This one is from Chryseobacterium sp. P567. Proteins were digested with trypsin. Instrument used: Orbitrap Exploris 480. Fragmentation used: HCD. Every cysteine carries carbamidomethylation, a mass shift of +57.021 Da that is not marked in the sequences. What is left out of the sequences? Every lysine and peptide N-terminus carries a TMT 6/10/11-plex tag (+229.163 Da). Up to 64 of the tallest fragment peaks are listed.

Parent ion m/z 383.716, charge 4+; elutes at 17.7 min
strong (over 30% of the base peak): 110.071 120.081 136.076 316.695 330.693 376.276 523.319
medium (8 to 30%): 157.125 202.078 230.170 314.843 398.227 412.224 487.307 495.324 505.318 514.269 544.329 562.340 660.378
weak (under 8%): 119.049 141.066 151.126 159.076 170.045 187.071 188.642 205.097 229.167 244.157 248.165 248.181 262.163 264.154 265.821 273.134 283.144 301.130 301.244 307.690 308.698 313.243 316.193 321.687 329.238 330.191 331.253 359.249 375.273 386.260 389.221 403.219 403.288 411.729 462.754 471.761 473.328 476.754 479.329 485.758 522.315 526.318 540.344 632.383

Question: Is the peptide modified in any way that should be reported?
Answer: No reportable modification.

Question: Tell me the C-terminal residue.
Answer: Lysine, i.e. K.

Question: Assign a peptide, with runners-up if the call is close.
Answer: VGHHYFGEK (99%)

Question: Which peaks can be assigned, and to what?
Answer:
m/z 110.07: Imm-H
m/z 523.32: b(3)
m/z 376.28: y(1)
m/z 120.08: Imm-F
m/z 330.69: b(4) 2+
m/z 136.08: Imm-Y
m/z 412.22: b(5) 2+
m/z 230.17: intact tag
m/z 487.31: y(2)-H2O
m/z 505.32: y(2)
m/z 495.32: a(3)
m/z 544.33: y(3)-H2O
m/z 562.34: y(3)
m/z 660.38: b(4)
m/z 514.27: b(7) 2+
m/z 244.16: y(2)-H2O 2+
m/z 386.26: b(2)
m/z 485.76: b(6) 2+
m/z 187.07: GE internal
m/z 329.24: b(1)
m/z 273.13: HY-CO internal
m/z 159.08: GE-CO internal
m/z 403.22: b(5)-H2O 2+
m/z 262.16: b(3) 2+
m/z 321.69: b(4)-H2O 2+
m/z 632.38: a(4)
m/z 301.24: a(1)
m/z 359.25: y(1)-NH3
m/z 188.64: y(1) 2+
m/z 301.13: HY internal
m/z 476.75: b(6)-H2O 2+
m/z 205.10: FG internal

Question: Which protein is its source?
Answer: Uncharacterized protein (EG352_15865, A0AAD0YXI4, Chryseobacterium indologenes), residues 245 to 253; the same sequence is also encoded elsewhere (other genes: 5).

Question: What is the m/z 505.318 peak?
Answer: At m/z 505.318: y(2), corresponding to the last 2 residues (EK), charge 1+.

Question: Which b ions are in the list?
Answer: b1, b2, b3, b4, b5, b6 and b7.

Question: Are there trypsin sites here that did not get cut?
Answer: No missed cleavages.